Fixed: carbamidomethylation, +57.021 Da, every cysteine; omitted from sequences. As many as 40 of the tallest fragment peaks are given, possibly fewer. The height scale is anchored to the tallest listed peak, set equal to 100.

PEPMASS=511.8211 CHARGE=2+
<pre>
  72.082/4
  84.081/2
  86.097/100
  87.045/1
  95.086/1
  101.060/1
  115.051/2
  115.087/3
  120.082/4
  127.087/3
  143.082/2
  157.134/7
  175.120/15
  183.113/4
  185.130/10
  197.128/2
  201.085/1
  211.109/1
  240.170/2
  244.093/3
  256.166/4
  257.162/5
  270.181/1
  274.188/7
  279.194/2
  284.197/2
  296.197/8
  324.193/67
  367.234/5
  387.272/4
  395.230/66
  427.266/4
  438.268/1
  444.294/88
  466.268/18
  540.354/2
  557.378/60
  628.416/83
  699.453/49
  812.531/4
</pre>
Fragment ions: {"175.12": "y(1) +R", "274.19": "y(2) +V", "387.27": "y(3) +L", "444.29": "y(4) +G", "557.38": "y(5) +I", "279.19": "y(5)²⁺", "628.42": "y(6) +A", "699.45": "y(7) +A", "812.53": "y(8) +L", "211.11": "b(2) +[Gln->pyro-Glu]-QV", "324.19": "b(3) +L", "395.23": "b(4) +A", "466.27": "b(5) +A", "257.16": "y(2)-NH3", "427.27": "y(4)-NH3", "540.35": "y(5)-NH3", "183.11": "a(2)", "296.20": "a(3)", "367.23": "a(4)", "115.09": "int AA-CO", "143.08": "int AA", "157.13": "int LA-CO", "185.13": "int LA", "256.17": "int LAA", "270.18": "int GLV", "284.20": "int VLA", "72.08": "immonium V", "86.10": "immonium L/I"}
Candidate: [Gln->pyro-Glu]-QVLAAIGLVR, 99%
Modified residues: cyclisation to pyroglutamate on the N-terminus
Precursor error: -0.8 ppm
Share of listed intensity explained: 96%
Bonds covered: 8 of 9
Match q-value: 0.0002
Stretches of unproven order: Q1-V2

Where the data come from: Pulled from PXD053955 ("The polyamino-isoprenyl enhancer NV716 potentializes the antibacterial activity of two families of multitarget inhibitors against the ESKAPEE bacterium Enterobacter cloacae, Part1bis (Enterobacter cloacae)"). Origin (species): Enterobacter cloacae. Conditions of this sample: strain: ATCC 23355; material: cell lysate; extract: streptavidin enrichment of click-labelled proteins. Protease: trypsin. The mass spectrometer used for acquisition was Q Exactive Plus. Multiply charged fragments may be listed at their singly charged m/z, since the data were charge-deconvoluted.